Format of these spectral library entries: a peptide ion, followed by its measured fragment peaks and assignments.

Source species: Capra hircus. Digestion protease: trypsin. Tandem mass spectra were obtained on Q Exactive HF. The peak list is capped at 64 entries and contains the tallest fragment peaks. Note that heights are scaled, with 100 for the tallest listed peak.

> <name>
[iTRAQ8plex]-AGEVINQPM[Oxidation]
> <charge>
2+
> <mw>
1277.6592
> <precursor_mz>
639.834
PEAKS
101.071|5 <imm(Q)> / 130.050|4 / 132.077|3 / 139.087|2 / 141.093|3 / 141.104|2 / 145.100|4 / 147.109|5
149.116|2 / 160.088|2 / 163.112|2 / 166.053|44 <y1> / 171.077|2 / 181.098|2 / 187.071|2 <int. GE> / 199.108|32 <y2-64>
201.182|6 / 203.184|4 / 205.191|2 / 208.108|2 / 209.055|2 / 209.093|2 / 219.192|4 / 221.194|1
226.082|2 / 227.415|2 / 228.136|2 / 243.109|3 <int. NQ> / 245.097|2 / 258.109|1 / 263.106|100 <y2> / 286.142|1
304.225|2 / 305.209|7 <intact tag> / 309.156|3 / 318.146|3 / 348.251|3 <a1> / 373.153|4 <y3-18> / 374.139|3 <y3-17> / 376.245|22 <b1>
387.203|2 / 406.172|3 / 415.199|2 / 433.268|10 <b2> / 443.194|2 / 451.319|2 / 470.173|3 / 534.315|12 <a3>
561.310|1 / 562.310|63 <b3> / 575.824|3 / 633.383|11 <a4> / 637.381|6 / 660.391|2 / 661.378|41 <b4> / 736.448|4
746.467|3 <a5> / 774.463|10 <b5> / 843.474|2 / 860.512|2 <a6> / 888.504|12 <b6> / 905.521|5 / 1016.569|2 <b7> / 1053.590|4
$$$$
Confidence: 85%
Could also be: [iTRAQ8plex]-AGEVINQP[Oxidation]M [10%]

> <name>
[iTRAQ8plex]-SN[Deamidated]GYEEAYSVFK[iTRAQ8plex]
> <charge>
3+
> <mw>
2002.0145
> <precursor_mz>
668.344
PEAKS
102.055|38 <imm(E)> / 102.062|4 / 110.071|5 / 129.102|6 / 136.076|100 <imm(Y)> / 139.087|6 / 141.092|5 / 141.105|4
143.104|3 / 145.101|10 / 147.109|12 / 149.117|4 / 159.113|7 <int. SV-28> / 163.112|4 / 165.119|4 / 171.117|3
171.136|4 / 187.108|4 <int. SV> / 188.069|3 / 201.182|17 / 203.184|14 / 205.189|7 / 207.114|4 / 216.066|3
219.192|17 / 221.195|10 / 223.202|7 / 227.413|9 / 227.443|5 / 233.093|8 / 233.132|4 / 241.082|7
251.105|5 / 259.094|5 / 293.114|4 <int. YE> / 299.695|3 <y2^2> / 304.128|6 / 305.210|8 <intact tag> / 374.231|7 / 392.241|13 <b1>
410.252|5 / 428.699|5 / 450.312|5 / 451.314|40 <y1> / 489.253|4 <b2-18> / 507.267|37 <b2> / 564.292|19 <b3> / 597.381|4
598.383|44 <y2> / 605.340|3 / 606.340|3 / 697.452|9 <y3> / 699.358|8 <a4> / 709.334|3 <b4-18> / 727.351|26 <b4> / 784.478|12 <y4>
828.402|5 <a5> / 838.388|3 <b5-18> / 856.395|33 <b5> / 957.431|5 / 985.440|40 <b6> / 1028.478|4 <a7> / 1056.473|26 <b7> / 1288.568|7 <b9-18>
$$$$
Confidence: 99%

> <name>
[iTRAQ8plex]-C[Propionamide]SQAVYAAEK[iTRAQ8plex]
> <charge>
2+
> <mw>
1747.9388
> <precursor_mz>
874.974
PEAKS
104.017|8 / 136.076|18 <imm(Y)> / 139.087|7 / 141.091|21 / 141.103|10 / 143.103|13 / 145.101|21 / 147.109|35
149.117|8 / 159.104|10 / 163.112|11 / 165.118|6 / 171.142|5 / 201.182|57 / 203.183|65 / 205.190|18
216.099|5 <int. SQ> / 219.193|36 / 221.194|31 / 223.201|12 / 287.135|7 <int. SQA> / 304.225|5 / 305.206|27 / 334.179|5
342.155|4 / 344.166|7 / 347.675|5 / 362.174|5 / 371.143|5 / 374.230|28 / 383.196|10 / 413.196|5
415.202|6 / 432.731|5 / 451.256|11 <a1> / 451.322|39 <y1> / 461.183|8 / 479.255|48 <b1> / 538.289|8 <a2> / 548.276|7 <b2-18>
566.289|15 <b2> / 580.357|17 <y2> / 583.314|7 / 651.392|23 <y3> / 665.304|4 / 666.344|15 <a3> / 676.338|12 <b3-18> / 694.345|52 <b3>
722.431|18 <y4> / 737.388|21 <a4> / 765.383|100 <b4> / 836.454|18 <a5> / 864.450|65 <b5> / 864.647|6 / 885.491|26 <y5> / 984.561|6 <y6>
999.515|7 <a6> / 1027.515|34 <b6> / 1055.601|11 <y7> / 1098.549|21 <b7> / 1169.592|16 <b8> / 1270.681|6 <y9> / 1298.634|6 <b9> / 1444.733|23
$$$$
Confidence: 90%

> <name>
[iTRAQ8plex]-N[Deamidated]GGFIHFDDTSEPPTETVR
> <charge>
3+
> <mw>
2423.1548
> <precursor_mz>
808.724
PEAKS
110.071|100 <imm(H)> / 139.086|2 / 141.092|3 / 145.101|3 / 147.109|4 / 159.103|2 / 163.111|2 / 166.062|2
175.119|10 <y1> / 201.182|5 / 203.184|3 / 205.190|2 / 219.193|4 / 221.195|2 / 251.151|2 <int. IH> / 257.138|5 <int. HF-28>
274.188|2 <y2> / 285.134|5 <int. HF> / 296.162|2 <int. PPT> / 305.209|3 / 349.151|1 / 351.693|2 <y6^2> / 375.236|5 <y3> / 382.150|3
400.163|3 <int. HFD> / 400.212|2 <y7^2> / 411.185|2 <int. SEPP> / 420.236|23 <b1> / 425.204|3 <int. EPPT> / 452.250|2 / 466.249|7 <b6^2> / 477.258|2 <b2>
504.280|2 <y4> / 508.239|2 / 515.189|4 <int. HFDD> / 526.254|2 <int. PPTET> / 534.280|10 <b3> / 574.297|2 / 597.303|4 <b8^2> / 605.327|2 <y5>
625.326|2 / 627.288|2 / 642.347|2 / 643.341|2 / 653.352|12 <a4> / 654.809|4 <b9^2> / 680.350|2 / 681.348|35 <b4>
702.379|9 <y6> / 739.399|2 / 755.408|3 / 766.436|8 <a5> / 781.423|2 <y7-18> / 782.405|9 <y7-17> / 794.432|30 <b5> / 799.432|39 <y7>
928.479|2 <y8> / 931.487|2 <b6> / 1015.508|5 <y9> / 1116.556|7 <y10> / 1231.581|4 <y11> / 1346.609|6 <y12> / 1493.678|5 <y13> / 1494.680|5 <y13 M+1>
$$$$
Confidence: 99%